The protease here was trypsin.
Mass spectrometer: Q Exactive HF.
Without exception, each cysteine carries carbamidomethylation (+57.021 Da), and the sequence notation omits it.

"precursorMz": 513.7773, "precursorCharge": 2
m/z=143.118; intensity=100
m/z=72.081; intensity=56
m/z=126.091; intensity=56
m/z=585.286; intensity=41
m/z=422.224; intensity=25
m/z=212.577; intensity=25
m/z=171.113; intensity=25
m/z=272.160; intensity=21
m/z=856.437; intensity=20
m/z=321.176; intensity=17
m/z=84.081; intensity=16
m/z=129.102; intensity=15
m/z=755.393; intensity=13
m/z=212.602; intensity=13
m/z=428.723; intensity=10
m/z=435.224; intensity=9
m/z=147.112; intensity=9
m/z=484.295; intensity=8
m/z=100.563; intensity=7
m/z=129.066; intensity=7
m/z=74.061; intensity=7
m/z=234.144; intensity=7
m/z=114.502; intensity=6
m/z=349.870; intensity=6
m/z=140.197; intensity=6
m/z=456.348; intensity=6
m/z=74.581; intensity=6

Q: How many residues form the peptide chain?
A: Number of residues: 9.

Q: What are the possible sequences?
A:
1. AVTK(ac)YTSSK: near certain, 99%

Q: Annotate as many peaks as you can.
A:
m/z 72.081: V immonium
m/z 74.061: T immonium
m/z 84.081: K-17 immonium
m/z 126.091: K(ac)-17 immonium
m/z 129.102: y1-18
m/z 143.118: a2
m/z 147.112: y1
m/z 171.113: b2
m/z 234.144: y2
m/z 272.160: b3
m/z 321.176: y3
m/z 422.224: y4
m/z 428.723: y7^2
m/z 435.224: internal TK(ac)Y
m/z 585.286: y5
m/z 755.393: y6
m/z 856.437: y7